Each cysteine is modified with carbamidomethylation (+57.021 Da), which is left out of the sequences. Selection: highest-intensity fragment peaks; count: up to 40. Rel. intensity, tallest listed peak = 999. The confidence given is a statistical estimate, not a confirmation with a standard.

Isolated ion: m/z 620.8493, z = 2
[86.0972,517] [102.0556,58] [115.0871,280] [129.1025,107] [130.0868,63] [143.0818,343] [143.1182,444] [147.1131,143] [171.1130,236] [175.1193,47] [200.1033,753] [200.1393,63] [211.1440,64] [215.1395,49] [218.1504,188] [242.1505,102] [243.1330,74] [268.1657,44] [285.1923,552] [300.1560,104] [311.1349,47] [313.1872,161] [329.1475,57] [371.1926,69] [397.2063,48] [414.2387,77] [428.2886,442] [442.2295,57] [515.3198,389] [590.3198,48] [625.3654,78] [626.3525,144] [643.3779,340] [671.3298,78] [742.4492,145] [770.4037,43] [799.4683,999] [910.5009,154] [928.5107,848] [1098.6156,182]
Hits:
1. AAGLEGVQSPIAK | 99%
Elemental formula: C54H93N15O18
Monoisotopic mass: 1239.6823 Da
Bond coverage: 10 of 12
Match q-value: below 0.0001
From protein: Aspartate--tRNA ligase (aspS, Q7MB41)
Protein positions: 358-370
Observed mass: 1239.684 Da
Order not shown by the fragments: P10-I11
Assigned peaks: y1+ (147.1131), y2+ (218.1504), y4+ (428.2886), y5+ (515.3198), y6+ (643.3779), y7+ (742.4492), y8+ (799.4683), y9+ (928.5107), y11+ (1098.6156), b2+ (143.0818), b3+ (200.1033), b4+ (313.1872), b5+ (442.2295), y1-H2O+ (129.1025), y1-NH3+ (130.0868), y2-H2O+ (200.1393), y6-H2O+ (625.3654), y6-NH3+ (626.3525), y9-H2O+ (910.5009), a2+ (115.0871), a4+ (285.1923), a5+ (414.2387), int(GL-CO) (143.1182), int(GL) (171.1130), int(PI) (211.1440), int(LE-CO) (215.1395), int(AGL) (242.1505), int(LE) (243.1330), int(GLE) (300.1560), int(AGLE) (371.1926), imm. L/I (86.0972), imm. E (102.0556)

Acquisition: The sample comes from Photorhabdus laumondii. The proteins were cleaved with trypsin. Instrument = Q Exactive.